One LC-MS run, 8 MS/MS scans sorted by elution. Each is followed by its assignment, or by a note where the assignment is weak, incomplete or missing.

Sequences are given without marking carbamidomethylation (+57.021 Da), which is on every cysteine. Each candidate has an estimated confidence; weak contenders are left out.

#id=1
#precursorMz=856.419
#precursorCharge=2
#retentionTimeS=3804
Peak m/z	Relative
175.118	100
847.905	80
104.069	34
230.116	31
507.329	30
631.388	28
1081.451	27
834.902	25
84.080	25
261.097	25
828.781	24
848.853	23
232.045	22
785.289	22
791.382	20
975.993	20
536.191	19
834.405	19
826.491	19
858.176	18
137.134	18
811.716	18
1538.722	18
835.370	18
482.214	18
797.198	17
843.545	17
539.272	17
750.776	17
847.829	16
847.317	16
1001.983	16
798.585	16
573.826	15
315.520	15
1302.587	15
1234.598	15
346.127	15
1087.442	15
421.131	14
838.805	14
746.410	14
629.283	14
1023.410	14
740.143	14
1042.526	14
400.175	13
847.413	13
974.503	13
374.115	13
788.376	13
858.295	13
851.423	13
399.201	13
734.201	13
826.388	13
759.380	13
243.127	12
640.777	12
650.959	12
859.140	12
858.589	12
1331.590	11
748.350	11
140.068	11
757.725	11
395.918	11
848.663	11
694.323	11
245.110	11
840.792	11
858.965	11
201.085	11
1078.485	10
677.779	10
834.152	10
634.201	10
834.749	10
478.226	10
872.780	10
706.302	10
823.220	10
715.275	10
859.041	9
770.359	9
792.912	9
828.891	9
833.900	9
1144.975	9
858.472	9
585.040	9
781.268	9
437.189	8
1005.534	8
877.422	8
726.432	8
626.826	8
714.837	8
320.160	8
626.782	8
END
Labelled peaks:
* 175.118 = y1 +R
* 631.388 = y5
* 746.410 = y6 +D
* 1234.598 = y10
* 714.837 = y12²⁺ +GD(+21.98)
* 478.226 = b5
* 1081.451 = b10
* 706.302 = y12-NH3²⁺
* 847.413 = precursor-H2O²⁺
* 847.905 = precursor-NH3²⁺
* 84.080 = K-NH3 immonium
Proposed peptides:
- AVLGDMELDDTLNKR with a sodium ion in place of a proton (+21.982 Da); the site is not settled (low)

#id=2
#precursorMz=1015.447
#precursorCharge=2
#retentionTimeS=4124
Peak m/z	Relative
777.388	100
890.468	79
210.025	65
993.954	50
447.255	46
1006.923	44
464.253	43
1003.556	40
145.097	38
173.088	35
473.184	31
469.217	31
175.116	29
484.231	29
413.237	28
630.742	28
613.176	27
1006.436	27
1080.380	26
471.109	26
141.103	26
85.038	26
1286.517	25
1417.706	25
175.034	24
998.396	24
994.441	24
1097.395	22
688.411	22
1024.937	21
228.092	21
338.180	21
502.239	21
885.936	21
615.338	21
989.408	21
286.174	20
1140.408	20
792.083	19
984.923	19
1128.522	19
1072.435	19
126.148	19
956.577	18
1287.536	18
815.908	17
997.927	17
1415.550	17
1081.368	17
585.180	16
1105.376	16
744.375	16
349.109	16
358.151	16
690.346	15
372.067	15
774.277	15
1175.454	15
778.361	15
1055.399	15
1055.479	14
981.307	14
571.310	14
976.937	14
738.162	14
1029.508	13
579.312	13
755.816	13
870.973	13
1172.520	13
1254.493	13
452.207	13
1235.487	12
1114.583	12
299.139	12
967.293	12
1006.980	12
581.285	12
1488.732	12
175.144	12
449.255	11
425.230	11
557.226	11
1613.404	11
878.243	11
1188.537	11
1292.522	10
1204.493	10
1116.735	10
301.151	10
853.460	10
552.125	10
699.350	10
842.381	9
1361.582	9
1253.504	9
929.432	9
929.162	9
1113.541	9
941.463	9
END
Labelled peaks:
* 175.116 = y1 +R
* 338.180 = y2 +Y
* 469.217 = y3 +M
* 842.381 = y6 +DSK(+43.01)
* 1072.435 = y8 +DD
* 1286.517 = y10 +DV
* 1415.550 = y11 +E
* 173.088 = b2 +TA
* 286.174 = b3 +L
* 502.239 = b5 +DT
* 615.338 = b6 +L
* 744.375 = b7 +E
* 1188.537 = b11
* 1055.399 = y8-NH3
* 755.816 = y12-H2O²⁺
* 484.231 = b5-H2O
* 1055.479 = b10-H2O
* 145.097 = a2
* 1006.436 = precursor-H2O²⁺
* 1006.923 = precursor-NH3²⁺
Proposed peptides:
- TALDTLEDVDDDSK(+43.01)MYR (high)

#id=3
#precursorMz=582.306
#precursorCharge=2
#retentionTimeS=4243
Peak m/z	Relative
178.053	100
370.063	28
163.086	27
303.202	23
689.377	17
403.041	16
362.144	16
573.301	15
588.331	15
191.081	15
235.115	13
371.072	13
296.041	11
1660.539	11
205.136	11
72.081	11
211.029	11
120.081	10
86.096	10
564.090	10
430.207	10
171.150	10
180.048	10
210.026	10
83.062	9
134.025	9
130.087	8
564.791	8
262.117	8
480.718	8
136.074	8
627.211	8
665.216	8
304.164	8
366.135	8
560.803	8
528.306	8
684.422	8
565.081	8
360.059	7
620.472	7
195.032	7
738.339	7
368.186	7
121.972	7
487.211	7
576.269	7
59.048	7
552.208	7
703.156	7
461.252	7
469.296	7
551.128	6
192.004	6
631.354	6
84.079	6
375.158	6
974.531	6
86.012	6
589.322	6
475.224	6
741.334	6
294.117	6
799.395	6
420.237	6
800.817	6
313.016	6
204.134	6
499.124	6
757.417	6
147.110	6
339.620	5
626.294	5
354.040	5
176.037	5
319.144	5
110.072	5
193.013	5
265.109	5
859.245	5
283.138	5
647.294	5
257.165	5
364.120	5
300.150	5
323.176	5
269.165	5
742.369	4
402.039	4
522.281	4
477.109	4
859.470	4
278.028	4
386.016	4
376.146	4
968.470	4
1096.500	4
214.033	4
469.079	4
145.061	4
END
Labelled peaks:
* 147.110 = y1 +K
* 204.134 = y2 +G
* 303.202 = y3 +V
* 588.331 = y6 +GEV
* 689.377 = y7 +T
* 859.470 = y9 +GL
* 191.081 = b1 +(+43.01)-F
* 362.144 = b3 +NG
* 475.224 = b4 +L
* 576.269 = b5 +T
* 130.087 = y1-NH3
* 163.086 = a1
* 573.301 = precursor-H2O²⁺
* 72.081 = V immonium
* 84.079 = K-NH3 immonium
* 86.096 = L/I immonium
* 120.081 = F immonium
Proposed peptides:
- (+43.01)-FNGLTGEVVGK (high)

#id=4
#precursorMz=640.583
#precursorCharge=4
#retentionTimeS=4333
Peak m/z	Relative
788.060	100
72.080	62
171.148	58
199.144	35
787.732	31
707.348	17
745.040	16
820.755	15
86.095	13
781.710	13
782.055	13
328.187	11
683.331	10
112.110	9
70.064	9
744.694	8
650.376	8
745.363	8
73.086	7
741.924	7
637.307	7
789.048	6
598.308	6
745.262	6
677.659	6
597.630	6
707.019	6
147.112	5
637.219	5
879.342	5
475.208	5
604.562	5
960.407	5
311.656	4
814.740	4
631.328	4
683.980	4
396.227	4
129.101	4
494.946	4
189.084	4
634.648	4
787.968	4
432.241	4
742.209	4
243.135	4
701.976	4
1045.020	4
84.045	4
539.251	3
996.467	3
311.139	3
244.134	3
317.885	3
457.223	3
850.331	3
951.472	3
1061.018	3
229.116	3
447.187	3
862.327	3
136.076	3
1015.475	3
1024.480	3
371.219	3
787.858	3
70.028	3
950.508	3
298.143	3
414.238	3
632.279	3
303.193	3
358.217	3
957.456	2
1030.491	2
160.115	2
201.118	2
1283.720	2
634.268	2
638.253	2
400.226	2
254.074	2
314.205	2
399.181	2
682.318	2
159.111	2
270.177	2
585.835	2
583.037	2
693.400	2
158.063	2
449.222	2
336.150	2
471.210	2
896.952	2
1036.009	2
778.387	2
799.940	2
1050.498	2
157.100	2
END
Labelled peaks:
* 147.112 = y1 +K
* 432.241 = y4 +EGV
* 585.835 = y11²⁺
* 693.400 = y13²⁺ +SQ
* 741.924 = y14²⁺ +P
* 494.946 = y14³⁺
* 597.630 = y17³⁺ +GND(+21.98)
* 683.331 = y19³⁺ +EQ
* 707.019 = y20³⁺ +A
* 787.732 = y22³⁺ +EL
* 820.755 = y23³⁺ +V
* 199.144 = b2 +VV
* 328.187 = b3 +E
* 129.101 = y1-H2O
* 414.238 = y4-H2O
* 400.226 = y7-NH3²⁺
* 951.472 = y18-NH3²⁺
* 171.148 = a2
* 229.116 = internal VE
* 243.135 = internal EL
* 70.064 = P immonium
* 72.080 = V immonium
* 84.045 = E-H2O immonium
* 86.095 = L/I immonium
Proposed peptides:
- VVELAEQGNDPSQIGLALRDEGVK, carrying a sodium ion in place of a proton (+21.982 Da) at an undetermined site (very low)

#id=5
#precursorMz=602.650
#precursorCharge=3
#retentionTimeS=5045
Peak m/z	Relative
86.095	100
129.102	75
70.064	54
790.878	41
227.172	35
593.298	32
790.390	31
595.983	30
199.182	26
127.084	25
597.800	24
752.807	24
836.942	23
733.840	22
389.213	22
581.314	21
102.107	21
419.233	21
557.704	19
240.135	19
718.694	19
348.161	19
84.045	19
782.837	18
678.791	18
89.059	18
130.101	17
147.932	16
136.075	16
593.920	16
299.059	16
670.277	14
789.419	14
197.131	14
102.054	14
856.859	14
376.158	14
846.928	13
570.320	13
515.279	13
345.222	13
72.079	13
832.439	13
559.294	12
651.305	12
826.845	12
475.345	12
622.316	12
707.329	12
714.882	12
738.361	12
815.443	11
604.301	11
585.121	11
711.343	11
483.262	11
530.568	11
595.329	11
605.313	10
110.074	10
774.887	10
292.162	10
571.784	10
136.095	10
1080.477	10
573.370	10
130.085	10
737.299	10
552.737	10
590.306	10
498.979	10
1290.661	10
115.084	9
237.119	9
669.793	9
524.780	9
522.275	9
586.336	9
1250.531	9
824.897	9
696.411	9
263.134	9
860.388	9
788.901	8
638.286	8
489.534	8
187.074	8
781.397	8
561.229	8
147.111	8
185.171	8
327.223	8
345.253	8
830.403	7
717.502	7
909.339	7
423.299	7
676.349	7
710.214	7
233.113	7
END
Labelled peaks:
* 147.111 = y1 +K
* 733.840 = y13²⁺
* 790.390 = y14²⁺ +I
* 846.928 = y15²⁺ +L
* 227.172 = b2 +LL
* 651.305 = b6
* 129.102 = y1-H2O
* 130.085 = y1-NH3
* 570.320 = y5-H2O
* 199.182 = a2
* 70.064 = P immonium
* 84.045 = E-H2O immonium
* 86.095 = L/I immonium
* 102.054 = E immonium
Proposed peptides:
- LLIGESIPLDEEQALK with a potassium ion in place of a proton (+37.956 Da) (unlocalised) (very low)

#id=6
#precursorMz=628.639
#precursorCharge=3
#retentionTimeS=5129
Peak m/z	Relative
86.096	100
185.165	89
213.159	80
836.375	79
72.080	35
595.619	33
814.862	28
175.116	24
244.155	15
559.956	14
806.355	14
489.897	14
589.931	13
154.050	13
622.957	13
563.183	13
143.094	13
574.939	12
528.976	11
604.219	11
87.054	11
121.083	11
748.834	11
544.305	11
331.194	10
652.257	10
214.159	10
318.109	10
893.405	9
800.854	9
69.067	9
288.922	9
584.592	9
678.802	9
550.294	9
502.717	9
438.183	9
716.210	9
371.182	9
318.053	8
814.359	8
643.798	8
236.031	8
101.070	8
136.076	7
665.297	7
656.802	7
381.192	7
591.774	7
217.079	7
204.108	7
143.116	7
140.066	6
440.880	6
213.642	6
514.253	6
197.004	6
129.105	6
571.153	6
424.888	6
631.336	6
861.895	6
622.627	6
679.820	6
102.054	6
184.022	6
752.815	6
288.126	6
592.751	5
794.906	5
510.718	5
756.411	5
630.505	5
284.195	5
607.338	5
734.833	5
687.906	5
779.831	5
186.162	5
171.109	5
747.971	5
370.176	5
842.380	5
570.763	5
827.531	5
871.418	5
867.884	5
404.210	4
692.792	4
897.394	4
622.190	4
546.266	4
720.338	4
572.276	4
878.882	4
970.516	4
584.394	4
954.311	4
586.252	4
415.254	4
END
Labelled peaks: none made
Proposed peptides: unassigned

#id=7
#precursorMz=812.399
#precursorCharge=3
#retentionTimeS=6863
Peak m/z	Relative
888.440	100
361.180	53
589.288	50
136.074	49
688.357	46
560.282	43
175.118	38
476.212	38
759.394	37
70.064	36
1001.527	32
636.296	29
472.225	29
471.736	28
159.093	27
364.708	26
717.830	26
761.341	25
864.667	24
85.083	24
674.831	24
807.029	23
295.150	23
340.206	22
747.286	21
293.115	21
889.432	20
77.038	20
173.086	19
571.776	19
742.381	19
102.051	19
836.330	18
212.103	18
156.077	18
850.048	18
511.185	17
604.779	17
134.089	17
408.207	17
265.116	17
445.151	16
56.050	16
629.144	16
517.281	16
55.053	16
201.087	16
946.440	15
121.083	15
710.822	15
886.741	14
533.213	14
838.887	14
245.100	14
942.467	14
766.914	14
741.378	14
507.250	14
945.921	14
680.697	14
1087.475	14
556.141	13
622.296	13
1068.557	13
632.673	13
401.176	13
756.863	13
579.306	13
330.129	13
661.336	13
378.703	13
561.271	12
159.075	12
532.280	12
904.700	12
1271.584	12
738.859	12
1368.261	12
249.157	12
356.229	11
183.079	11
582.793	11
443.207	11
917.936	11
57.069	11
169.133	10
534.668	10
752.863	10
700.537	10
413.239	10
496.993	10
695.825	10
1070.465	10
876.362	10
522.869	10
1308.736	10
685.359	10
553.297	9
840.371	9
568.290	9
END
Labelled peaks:
* 175.118 = y1 +R
* 361.180 = y3 +GE
* 476.212 = y4 +D
* 589.288 = y5 +I
* 295.150 = y5²⁺
* 688.357 = y6 +V
* 759.394 = y7 +A
* 888.440 = y8 +E
* 1001.527 = y9 +L
* 582.793 = y10²⁺ +Y
* 840.371 = y15²⁺
* 356.229 = b3 +(+43.01)-AIK
* 560.282 = b5 +GM(+15.99)
* 378.703 = b7²⁺ +PV
* 942.467 = b9 +AD
* 471.736 = b9²⁺
* 507.250 = b10²⁺ +A
* 571.776 = b11²⁺ +E
* 1271.584 = b12 +E
* 636.296 = b12²⁺
* 717.830 = b13²⁺ +Y
* 838.887 = b15²⁺ +LE
* 741.378 = y7-H2O
* 742.381 = y7-NH3
* 201.087 = internal AE
* 330.129 = internal AEE
* 413.239 = internal LEAV
* 445.151 = internal DAEE
* 70.064 = P immonium
* 136.074 = Y immonium
Proposed peptides:
- (+43.01)-AIKGM(+15.99)PVADAEEYLEAVIDGER (moderate)
- AIK(+43.01)GM(+15.99)PVADAEEYLEAVIDGER (very low)
The fragments leave the site open.

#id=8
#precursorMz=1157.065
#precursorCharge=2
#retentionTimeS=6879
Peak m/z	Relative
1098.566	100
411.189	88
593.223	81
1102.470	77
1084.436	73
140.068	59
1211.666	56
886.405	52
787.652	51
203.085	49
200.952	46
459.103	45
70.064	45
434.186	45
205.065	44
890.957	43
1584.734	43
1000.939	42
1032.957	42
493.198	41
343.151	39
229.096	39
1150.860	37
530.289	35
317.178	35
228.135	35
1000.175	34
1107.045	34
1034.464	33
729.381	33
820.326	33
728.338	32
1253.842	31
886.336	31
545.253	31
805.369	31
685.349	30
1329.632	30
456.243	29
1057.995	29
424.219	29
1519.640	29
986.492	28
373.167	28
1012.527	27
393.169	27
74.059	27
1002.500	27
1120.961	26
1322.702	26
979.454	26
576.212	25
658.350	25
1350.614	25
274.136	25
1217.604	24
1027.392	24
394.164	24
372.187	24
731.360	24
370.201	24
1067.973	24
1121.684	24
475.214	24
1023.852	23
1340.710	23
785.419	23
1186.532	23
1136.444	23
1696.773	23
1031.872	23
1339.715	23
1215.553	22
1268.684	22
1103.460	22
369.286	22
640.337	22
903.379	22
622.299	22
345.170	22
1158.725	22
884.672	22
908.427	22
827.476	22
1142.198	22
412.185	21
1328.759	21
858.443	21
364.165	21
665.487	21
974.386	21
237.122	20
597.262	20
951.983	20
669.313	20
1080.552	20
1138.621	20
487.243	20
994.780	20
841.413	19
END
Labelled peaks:
* 411.189 = y3 +QTY
* 903.379 = y7
* 1102.470 = y10 +GAA
* 1215.553 = y11 +I
* 1584.734 = y14 +QQL
* 274.136 = b3 +TTA
* 345.170 = b4 +A
* 545.253 = b6 +EA
* 658.350 = b7 +L
* 729.381 = b8 +A
* 1098.566 = b11 +QQL
* 1211.666 = b12 +I
* 1268.684 = b13 +G
* 1339.715 = b14 +A
* 394.164 = y3-NH3
* 886.336 = y7-NH3
* 640.337 = b7-H2O
* 1080.552 = b11-H2O
* 1322.702 = b14-NH3
* 74.059 = a1
* 1340.710 = b14 M+1
Proposed peptides:
- TTAAEALAQQLIGAADYDVQTY (very high)

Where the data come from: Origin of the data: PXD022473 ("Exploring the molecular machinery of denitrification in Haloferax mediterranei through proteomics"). Source organism: Haloferax mediterranei ATCC 33500. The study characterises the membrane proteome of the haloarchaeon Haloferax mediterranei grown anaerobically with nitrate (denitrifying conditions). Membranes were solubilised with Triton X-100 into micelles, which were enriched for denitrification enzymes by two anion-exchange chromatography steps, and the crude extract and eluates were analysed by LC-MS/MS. The sample: strain: R-4 (ATCC 33500); material: membrane fraction (detergent micelles); genotype: wild type; treatment: anaerobic with 50 mM nitrate (denitrifying); time: 6 days anaerobic incubation; medium: 20% salt water with 0.5% yeast extract; extract: Triton X-100 solubilised membrane proteins; method: reversed-phase peptide LC, positive ESI QTOF, Auto MS/MS. The digesting enzyme was trypsin. Peptide fragmentation: CID.